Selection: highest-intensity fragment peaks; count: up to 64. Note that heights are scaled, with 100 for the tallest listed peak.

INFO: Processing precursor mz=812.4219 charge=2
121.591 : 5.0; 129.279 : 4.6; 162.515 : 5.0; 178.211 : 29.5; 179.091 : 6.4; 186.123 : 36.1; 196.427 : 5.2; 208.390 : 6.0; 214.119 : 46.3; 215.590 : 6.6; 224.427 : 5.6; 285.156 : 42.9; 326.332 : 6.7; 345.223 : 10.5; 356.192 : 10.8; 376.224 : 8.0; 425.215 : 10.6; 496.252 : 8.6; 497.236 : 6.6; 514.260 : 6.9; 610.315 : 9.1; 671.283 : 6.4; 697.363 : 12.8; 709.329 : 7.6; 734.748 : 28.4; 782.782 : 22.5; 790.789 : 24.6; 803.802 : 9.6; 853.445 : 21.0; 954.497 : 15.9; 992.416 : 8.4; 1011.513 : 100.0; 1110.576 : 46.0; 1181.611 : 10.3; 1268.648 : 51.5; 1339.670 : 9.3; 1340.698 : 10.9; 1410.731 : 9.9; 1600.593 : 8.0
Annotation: [(376.224, "y4+"), (610.315, "y6+"), (697.363, "y7+"), (853.445, "y9+"), (954.497, "y10+"), (1011.513, "y11+"), (1110.576, "y12+"), (1181.611, "y13+"), (1268.648, "y14+"), (1339.670, "y15+"), (1410.731, "y16+"), (214.119, "b2+"), (285.156, "b3+"), (356.192, "b4+"), (514.260, "b6+"), (425.215, "b5-H2O+"), (496.252, "b6-H2O+"), (497.236, "b6-NH3+"), (186.123, "a2+")]
Best candidate: NVAASAVGTGVSYAASAK
P(correct): 0.99
Modifications: none | Formula: C69H114N20O25 | Error: +1.8 ppm | Matched intensity: 68% | Bond coverage: 11 of 17 | Organism: Trichoplusia ni | Observed mass: 1622.829 Da

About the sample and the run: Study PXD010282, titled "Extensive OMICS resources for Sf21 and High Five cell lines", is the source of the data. The study covers Spodoptera frugiperda and Trichoplusia ni. Experimental condition: strain: High Five; material: cells; extract: tryptic peptides, high pH reversed-phase prefractionated; method: MaxQuant Andromeda peak list, HCD FTMS. Proteolytic enzyme: trypsin. Fragment peaks have been charge-reduced to 1+ wherever their charge could be determined.